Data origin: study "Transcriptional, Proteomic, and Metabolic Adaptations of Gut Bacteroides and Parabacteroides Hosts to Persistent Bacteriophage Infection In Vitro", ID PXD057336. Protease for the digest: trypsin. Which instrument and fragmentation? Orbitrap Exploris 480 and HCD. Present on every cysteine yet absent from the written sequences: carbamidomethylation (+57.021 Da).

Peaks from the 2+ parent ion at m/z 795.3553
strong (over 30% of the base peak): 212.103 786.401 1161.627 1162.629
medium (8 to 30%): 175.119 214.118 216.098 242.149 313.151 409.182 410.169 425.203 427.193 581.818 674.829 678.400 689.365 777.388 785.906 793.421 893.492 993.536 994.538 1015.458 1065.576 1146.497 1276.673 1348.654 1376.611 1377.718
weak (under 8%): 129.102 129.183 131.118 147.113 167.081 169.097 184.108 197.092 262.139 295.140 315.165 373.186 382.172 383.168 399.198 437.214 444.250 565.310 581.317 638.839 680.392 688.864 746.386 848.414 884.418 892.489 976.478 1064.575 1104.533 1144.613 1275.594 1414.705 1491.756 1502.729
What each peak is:
* 129.10 = y1-H2O
* 147.11 = y1
* 197.09 = b2-NH3
* 214.12 = b2
* 262.14 = y2
* 315.17 = b3
* 425.20 = y3
* 884.42 = y7
* 1015.46 = y8
* 1146.50 = y9
Sequence: VNTEMMNTMIYDK (confidence 0.90)
Mods: none | Chemical formula: C66H108N16O23S3 | Precursor error: +1.6 ppm | Bonds covered: 8 of 12 | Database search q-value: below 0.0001
Likely also present: LQPFQQFEQPAEK [z=2] - b2 242.15, y7 848.41, y8 976.48, y9 1104.53, y11 1348.65